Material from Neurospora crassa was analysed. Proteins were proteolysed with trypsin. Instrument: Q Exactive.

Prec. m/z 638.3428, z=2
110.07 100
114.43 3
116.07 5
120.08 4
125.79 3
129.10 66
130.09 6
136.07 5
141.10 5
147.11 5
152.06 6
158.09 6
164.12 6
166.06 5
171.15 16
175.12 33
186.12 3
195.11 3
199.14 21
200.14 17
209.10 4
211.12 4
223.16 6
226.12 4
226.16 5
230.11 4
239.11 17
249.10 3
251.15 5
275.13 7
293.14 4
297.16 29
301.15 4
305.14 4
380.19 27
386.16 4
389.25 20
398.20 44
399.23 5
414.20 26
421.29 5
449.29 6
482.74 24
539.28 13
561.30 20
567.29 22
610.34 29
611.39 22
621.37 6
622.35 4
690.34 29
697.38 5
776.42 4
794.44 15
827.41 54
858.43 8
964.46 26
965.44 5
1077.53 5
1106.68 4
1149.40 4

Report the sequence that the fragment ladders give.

The neutral mass calculated from the precursor m/z 638.3428 and charge 2+ is 1274.671 Da.

Stepping through the y ions from the C-terminus, beginning from water plus a proton (19.018):
y1 175.12: +156.10 = R
y3 389.25: +214.13 = a gap that fits L/I + T (order open)
y5 561.30: +172.05 = a gap that fits D + G (order open)
y6 690.34: +129.04 = E
y7 827.41: +137.07 = H
y8 964.46: +137.05 = H
Difference between MH+ and the last y ion: 311.22 = a gap, not read here

b-ion series, N-terminus onward, starting at 1.007 (a proton):
b2 199.14: +198.13 = a gap consistent with V + V
b4 449.29: +250.15 = a gap that fits H + L/I (order open)

Given the precursor mass, the b ion at 199.14 and the y ion at 964.46 break bonds that are 113.09 apart: L/I

What the steps support is [198.13]LHHE[172.05][214.13]R; they leave the rest open. L stands for leucine or isoleucine, which have the same mass.

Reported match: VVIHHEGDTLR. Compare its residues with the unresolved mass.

VV weighs 198.137, for the gap of 198.13.
GD weighs 172.048, for the gap of 172.05.
TL weighs 214.132, for the gap of 214.13.
Peptide mass: 1274.673 Da (calculated).

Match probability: 99%
Peak annotations: immonium H (110.07) | y7 (827.41) | y1 (175.12) | y6 (690.34) | y7++ (414.20) | y8 (964.46) | y8++ (482.74) | b2 (199.14) | y5 (561.30) | y3 (389.25) | a2 (171.15) | y9++ (539.28) | HH internal (275.13) | IH-CO internal (223.16) | b4 (449.29) | y1-NH3 (158.09) | b6-H2O (697.38) | a4 (421.29) | IH internal (251.15)